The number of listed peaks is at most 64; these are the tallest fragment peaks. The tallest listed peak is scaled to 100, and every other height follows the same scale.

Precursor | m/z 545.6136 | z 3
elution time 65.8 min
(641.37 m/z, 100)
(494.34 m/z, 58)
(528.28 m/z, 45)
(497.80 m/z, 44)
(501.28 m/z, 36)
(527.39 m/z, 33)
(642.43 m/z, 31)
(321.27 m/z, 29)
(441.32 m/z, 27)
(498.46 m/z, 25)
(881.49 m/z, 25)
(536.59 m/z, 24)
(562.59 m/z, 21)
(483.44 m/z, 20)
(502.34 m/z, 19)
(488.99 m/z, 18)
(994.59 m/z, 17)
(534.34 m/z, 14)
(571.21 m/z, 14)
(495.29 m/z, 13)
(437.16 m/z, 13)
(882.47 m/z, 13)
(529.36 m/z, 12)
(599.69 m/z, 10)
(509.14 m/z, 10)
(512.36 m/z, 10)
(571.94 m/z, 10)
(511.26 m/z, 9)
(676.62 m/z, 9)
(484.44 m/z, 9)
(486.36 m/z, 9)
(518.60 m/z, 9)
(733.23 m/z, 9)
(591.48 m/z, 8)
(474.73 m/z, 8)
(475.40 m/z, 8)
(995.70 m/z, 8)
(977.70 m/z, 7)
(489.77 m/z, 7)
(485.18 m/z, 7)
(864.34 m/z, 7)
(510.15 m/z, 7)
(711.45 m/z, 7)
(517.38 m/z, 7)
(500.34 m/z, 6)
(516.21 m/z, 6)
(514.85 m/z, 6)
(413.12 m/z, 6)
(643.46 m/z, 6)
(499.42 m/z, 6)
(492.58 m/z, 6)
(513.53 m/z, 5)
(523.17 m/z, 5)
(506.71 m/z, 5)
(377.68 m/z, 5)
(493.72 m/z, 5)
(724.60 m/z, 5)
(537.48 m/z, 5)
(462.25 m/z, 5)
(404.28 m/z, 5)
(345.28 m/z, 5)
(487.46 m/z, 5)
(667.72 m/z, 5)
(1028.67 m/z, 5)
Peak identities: y3 437.16; y4 494.34; y5 641.37; y5^2+ 321.27; y12^2+ 676.62; y13^2+ 733.23; b5 512.36; b9 881.49; b9^2+ 441.32; b10 994.59; b10^2+ 497.80; b10-H2O^2+ 488.99; y10^2+ or b11-H2O^2+ 562.59; y5 13C 642.43; b9 13C 882.47; b10 13C 995.70
Candidates, best first:
1. GILNNSPNAIFGFDR: very high
Mods: none; Molecular formula: C73H111N21O22; Share of listed intensity explained: 46%; Backbone bonds with an ion: 7 of 14; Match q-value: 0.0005; Observed mass: 1633.819 Da

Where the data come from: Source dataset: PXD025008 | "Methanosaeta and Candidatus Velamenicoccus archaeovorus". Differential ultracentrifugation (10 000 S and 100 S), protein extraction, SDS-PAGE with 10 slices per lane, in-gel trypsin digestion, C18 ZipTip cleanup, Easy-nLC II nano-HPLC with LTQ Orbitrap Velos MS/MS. Conditions of this sample: run type: fraction series; organism: Methanosaeta and Candidatus Velamenicoccus archaeovorus (enrichment culture); material: cells; medium: methanogenic medium with limonene as carbon source; fraction: gel slice 02. Digestion: trypsin. Measured on LTQ Orbitrap Velos (CID). Low-resolution MS/MS; allow 0.5 m/z on fragment masses.